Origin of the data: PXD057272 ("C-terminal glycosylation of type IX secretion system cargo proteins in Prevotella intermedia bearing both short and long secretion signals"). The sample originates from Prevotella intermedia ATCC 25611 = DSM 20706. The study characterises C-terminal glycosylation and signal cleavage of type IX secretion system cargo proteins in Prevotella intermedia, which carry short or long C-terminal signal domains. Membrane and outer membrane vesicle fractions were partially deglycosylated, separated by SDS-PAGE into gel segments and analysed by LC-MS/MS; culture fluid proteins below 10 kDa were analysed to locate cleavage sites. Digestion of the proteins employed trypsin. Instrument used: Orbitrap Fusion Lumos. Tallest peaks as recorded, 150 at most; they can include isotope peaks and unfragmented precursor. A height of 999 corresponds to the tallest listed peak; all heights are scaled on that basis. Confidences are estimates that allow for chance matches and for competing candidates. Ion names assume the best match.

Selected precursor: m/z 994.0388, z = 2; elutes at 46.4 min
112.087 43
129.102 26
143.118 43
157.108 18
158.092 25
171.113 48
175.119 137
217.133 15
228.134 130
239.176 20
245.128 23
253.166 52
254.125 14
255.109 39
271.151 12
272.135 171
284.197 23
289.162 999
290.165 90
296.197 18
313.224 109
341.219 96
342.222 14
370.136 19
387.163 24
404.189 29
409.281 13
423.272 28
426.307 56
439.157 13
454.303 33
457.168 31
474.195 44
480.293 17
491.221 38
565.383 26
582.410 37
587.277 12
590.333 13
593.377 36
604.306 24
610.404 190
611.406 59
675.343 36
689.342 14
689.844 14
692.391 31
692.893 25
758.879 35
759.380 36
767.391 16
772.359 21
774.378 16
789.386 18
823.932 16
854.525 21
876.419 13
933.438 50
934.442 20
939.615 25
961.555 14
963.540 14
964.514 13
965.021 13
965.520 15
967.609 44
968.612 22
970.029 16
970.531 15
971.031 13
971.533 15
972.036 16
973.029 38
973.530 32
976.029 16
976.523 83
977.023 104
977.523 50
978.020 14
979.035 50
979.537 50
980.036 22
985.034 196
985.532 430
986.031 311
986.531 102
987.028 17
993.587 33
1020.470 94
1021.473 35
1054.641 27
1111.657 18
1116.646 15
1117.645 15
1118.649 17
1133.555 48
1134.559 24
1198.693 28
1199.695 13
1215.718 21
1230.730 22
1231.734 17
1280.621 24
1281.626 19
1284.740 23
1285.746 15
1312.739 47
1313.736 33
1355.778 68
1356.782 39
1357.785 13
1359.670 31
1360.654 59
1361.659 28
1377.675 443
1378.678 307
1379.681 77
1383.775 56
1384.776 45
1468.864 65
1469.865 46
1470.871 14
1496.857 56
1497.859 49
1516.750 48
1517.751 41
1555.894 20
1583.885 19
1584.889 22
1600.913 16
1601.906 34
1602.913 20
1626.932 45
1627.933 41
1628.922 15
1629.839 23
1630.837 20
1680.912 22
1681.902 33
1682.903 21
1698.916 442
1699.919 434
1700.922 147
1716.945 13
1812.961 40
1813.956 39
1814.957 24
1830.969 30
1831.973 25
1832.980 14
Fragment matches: 112.087 [Imm-R-NH3] | 143.118 [a2] | 157.108 [y1-H2O] | 158.092 [y1-NH3] | 171.113 [b2] | 175.119 [y1] | 217.133 [int. PF-CO] | 228.134 [b3] | 245.128 [int. PF] | 271.151 [y2-H2O] | 272.135 [y2-NH3] | 284.197 [int. LGL] | 289.162 [y2] | 290.165 [y2 M+1] | 313.224 [a4] | 341.219 [b4] | 342.222 [b4 M+1] | 387.163 [y3-NH3] | 404.189 [y3] | 426.307 [a5] | 454.303 [b5] | 474.195 [y4-NH3] | 491.221 [y4] | 582.410 [a6] | 587.277 [y5-NH3] | 593.377 [b6-NH3] | 604.306 [y5] | 610.404 [b6] | 611.406 [b6 M+1] | 675.343 [y6] | 689.342 [y13++] | 689.844 [y13++ M+1] | 692.391 [b14++] | 692.893 [b14++ M+1] | 758.879 [y14-NH3++] | 759.380 [y14-NH3++ M+1] | 767.391 [y14++] | 772.359 [y7-NH3] | 789.386 [y7] | 823.932 [y15++] | 854.525 [b8] | 876.419 [y8] | 933.438 [y9] | 934.442 [y9 M+1] | 939.615 [a9] | 967.609 [b9] | 968.612 [b9 M+1] | 985.034 [precursor-H2O++] | 985.532 [precursor-NH3++] | 986.031 [precursor-NH3++ M+1] | 986.531 [precursor-NH3++ M+2] | 987.028 [precursor-NH3++ M+3] | 1020.470 [y10] | 1021.473 [y10 M+1] | 1054.641 [b10] | 1111.657 [b11] | 1133.555 [y11] | 1134.559 [y11 M+1] | 1198.693 [b12] | 1199.695 [b12 M+1] | 1280.621 [y12] | 1281.626 [y12 M+1] | 1284.740 [a13] | 1285.746 [a13 M+1] | 1312.739 [b13] | 1313.736 [b13 M+1] | 1355.778 [a14] | 1356.782 [a14 M+1] | 1357.785 [a14 M+2] | 1359.670 [y13-H2O] | 1360.654 [y13-NH3] | 1361.659 [y13-NH3 M+1] | 1377.675 [y13] | 1378.678 [y13 M+1] | 1379.681 [y13 M+2] | 1383.775 [b14] | 1384.776 [b14 M+1] | 1468.864 [a15] | 1469.865 [a15 M+1] | 1470.871 [a15 M+2] | 1496.857 [b15] | 1497.859 [b15 M+1] | 1516.750 [y14-NH3] | 1517.751 [y14-NH3 M+1] | 1555.894 [a16] | 1583.885 [b16] | 1584.889 [b16 M+1] | 1629.839 [y15-NH3] | 1630.837 [y15-NH3 M+1] | 1680.912 [b17-H2O] | 1681.902 [b17-NH3] | 1682.903 [b17-NH3 M+1] | 1698.916 [b17] | 1699.919 [b17 M+1] | 1700.922 [b17 M+2] | 1812.961 [b18] | 1813.956 [b18 M+1] | 1814.957 [b18 M+2]
Peptide call: GLGLLRPFLSGSNALSDNR
Est. probability: 0.99
Modifications: none
Theoretical neutral mass: 1986.0647 Da
Share of listed intensity explained: 85%
Order not fixed by the main ion series: G1-L2